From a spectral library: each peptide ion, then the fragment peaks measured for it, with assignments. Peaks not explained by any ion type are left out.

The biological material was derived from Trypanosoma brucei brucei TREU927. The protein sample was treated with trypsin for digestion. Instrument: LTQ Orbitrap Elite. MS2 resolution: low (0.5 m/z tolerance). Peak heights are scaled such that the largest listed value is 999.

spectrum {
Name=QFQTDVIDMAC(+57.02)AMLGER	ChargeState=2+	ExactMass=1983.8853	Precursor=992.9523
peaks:
  361.24;191 <y3>
  387.20;68 <b3-NH3>
  474.35;116 <y4>
  602.40;174 <b5-H2O>
  603.34;224 <b5-NH3>
  605.41;207 <y5>
  676.38;170 <y6>
  677.43;66 <y6 iso1>
  701.44;118 <b6-H2O>
  702.44;281 <b6-NH3>
  703.46;62 <b6-NH3 iso1>
  719.38;76 <b6>
  836.42;370 <y7>
  837.45;164 <y7 iso1>
  855.61;91 <y15 2+>
  907.50;415 <y8>
  908.53;121 <y8 iso1>
  930.53;95 <b8-NH3>
  984.22;336 <precursor-H2O 2+>
  1038.48;365 <y9>
  1039.44;157 <y9 iso1>
  1132.49;129 <b10-NH3>
  1149.60;146 <b10>
  1150.62;76 <b10 iso1>
  1153.54;999 <y10>
  1154.51;620 <y10 iso1>
  1248.55;127 <y11-H2O>
  1266.59;637 <y11>
  1267.65;336 <y11 iso1>
  1309.50;108 <b11>
  1365.70;226 <y12>
  1366.64;139 <y12 iso1>
  1480.70;78 <y13>
  1481.79;67 <y13 iso1>
  1581.82;208 <y14>
  1607.73;76 <b14-NH3>
  1624.84;63 <b14>
}
ID confidence: very strong

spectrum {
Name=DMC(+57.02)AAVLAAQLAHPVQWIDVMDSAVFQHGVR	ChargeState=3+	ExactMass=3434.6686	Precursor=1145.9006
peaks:
  549.31;132 <b5>
  743.42;408 <y6>
  744.55;116 <y6 iso1>
  761.40;223 <b7>
  832.50;177 <b8>
  842.57;267 <y7>
  843.62;141 <y7 iso1>
  903.47;187 <b9>
  904.55;96 <b9 iso1>
  913.59;137 <y8>
  1000.68;285 <y9>
  1001.58;209 <y9 iso1>
  1031.63;92 <b10>
  1042.76;380 <y18 2+>
  1115.64;241 <y10>
  1203.49;467 <y21 2+>
  1215.66;243 <b12>
  1216.77;95 <b12 iso1>
  1246.76;290 <y11>
  1247.73;108 <y11 iso1>
  1303.03;999 <y23 2+>
  1338.58;767 <y24 2+>
  1345.79;108 <y12>
  1352.72;230 <b13>
  1353.74;163 <b13 iso1>
  1395.13;696 <y25 2+>
  1460.81;162 <y13>
  1461.86;184 <y13 iso1>
  1515.62;108 <y28 2+>
  1548.83;108 <b15>
}
ID confidence: very strong

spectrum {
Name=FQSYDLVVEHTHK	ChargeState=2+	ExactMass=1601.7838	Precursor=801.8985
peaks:
  276.10;284 <b2>
  345.24;92 <b3-H2O>
  363.18;110 <b3>
  385.27;192 <y3>
  504.31;157 <y4-H2O>
  508.25;92 <b4-H2O>
  522.33;367 <y4>
  621.12;102 <y10 2+>
  623.44;89 <b5-H2O>
  633.37;284 <y5-H2O>
  641.40;243 <b5>
  651.37;486 <y5>
  652.44;105 <y5 iso1>
  655.56;312 <y11-H2O 2+>
  664.36;429 <y11 2+>
  728.74;436 <y12 2+ or b12 2+>
  732.45;183 <y6-H2O>
  750.47;999 <y6>
  751.48;300 <y6 iso1>
  793.00;502 <precursor-H2O 2+>
  835.50;105 <b7-H2O>
  849.49;644 <y7>
  850.49;169 <y7 iso1>
  853.47;198 <b7>
  952.62;68 <b8>
  962.60;503 <y8>
  963.70;159 <y8 iso1>
  1077.77;390 <y9>
  1078.73;168 <y9 iso1>
  1081.62;101 <b9>
  1218.74;125 <b10>
  1219.64;94 <b10 iso1>
  1240.83;177 <y10>
  1241.65;98 <y10 iso1>
  1319.72;139 <b11>
  1327.76;600 <y11>
  1328.76;385 <y11 iso1>
  1456.71;86 <b12>
}
ID confidence: very strong